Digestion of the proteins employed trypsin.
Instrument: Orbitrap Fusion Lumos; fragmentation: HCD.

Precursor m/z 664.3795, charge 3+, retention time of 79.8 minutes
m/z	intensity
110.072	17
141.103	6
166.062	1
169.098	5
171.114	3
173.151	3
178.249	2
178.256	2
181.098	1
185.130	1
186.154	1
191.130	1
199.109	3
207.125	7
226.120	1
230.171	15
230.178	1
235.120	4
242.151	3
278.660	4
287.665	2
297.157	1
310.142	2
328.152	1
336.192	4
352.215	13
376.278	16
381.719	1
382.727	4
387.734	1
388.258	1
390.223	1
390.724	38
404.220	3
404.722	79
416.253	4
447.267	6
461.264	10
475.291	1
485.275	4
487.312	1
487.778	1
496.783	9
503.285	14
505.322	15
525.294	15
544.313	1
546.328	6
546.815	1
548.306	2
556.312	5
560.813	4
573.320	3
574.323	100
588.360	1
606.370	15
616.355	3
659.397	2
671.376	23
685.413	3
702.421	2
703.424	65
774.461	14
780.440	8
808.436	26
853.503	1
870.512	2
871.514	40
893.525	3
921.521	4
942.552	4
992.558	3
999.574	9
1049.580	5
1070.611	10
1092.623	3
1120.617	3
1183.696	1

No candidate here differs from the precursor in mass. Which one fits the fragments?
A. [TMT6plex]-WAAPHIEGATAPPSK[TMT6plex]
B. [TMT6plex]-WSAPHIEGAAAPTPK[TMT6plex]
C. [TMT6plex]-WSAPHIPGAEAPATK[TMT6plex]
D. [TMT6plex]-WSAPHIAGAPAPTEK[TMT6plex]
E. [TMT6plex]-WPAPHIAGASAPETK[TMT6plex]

Which one? D, [TMT6plex]-WSAPHIAGAPAPTEK[TMT6plex]. Tally of matched b and y ions: 3 for A, 11 for B, 11 for C, 26 for D and 8 for E.

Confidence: 0.99
Fragment annotation: {"b3+": 574.323, "b5++": 404.722, "y4+": 703.424, "y6+": 871.514, "b5+": 808.436, "b4+": 671.376, "imm H": 110.072, "y1+": 376.278, "y3+": 606.370, "cleaved tag": 230.171, "y2+": 505.322, "b8++": 525.294, "b2+": 503.285, "y5+": 774.461, "y4++": 352.215, "y9+": 1070.611, "b6++": 461.264, "b7++": 496.783, "y8+": 999.574, "a5+": 780.440, "internal-PH-CO": 207.125, "a3+": 546.328, "internal-AP-CO": 141.103, "internal-AP": 169.098, "b8+": 1049.580, "b3-H2O+": 556.312, "b9++": 560.813, "b1+": 416.253, "b2-H2O+": 485.275, "b6+": 921.521, "internal-PH": 235.120, "y7+": 942.552, "internal-IAG": 242.151, "internal-PT-CO": 171.114, "b7+": 992.558, "y4-H2O+": 685.413, "a9+": 1092.623, "a6+": 893.525, "b9+": 1120.617, "internal-PT": 199.109, "internal-PTE-H2O": 310.142, "y3-H2O+": 588.360, "a1+": 388.258, "y10+": 1183.696, "internal-GAP": 226.120, "y5++": 387.734, "y2-H2O+": 487.312, "internal-PT-H2O": 181.098, "internal-PTE": 328.152, "a2+": 475.291, "y6-H2O+": 853.503, "internal-AGAP": 297.157, "internal-IA": 185.130, "b7-H2O++": 487.778}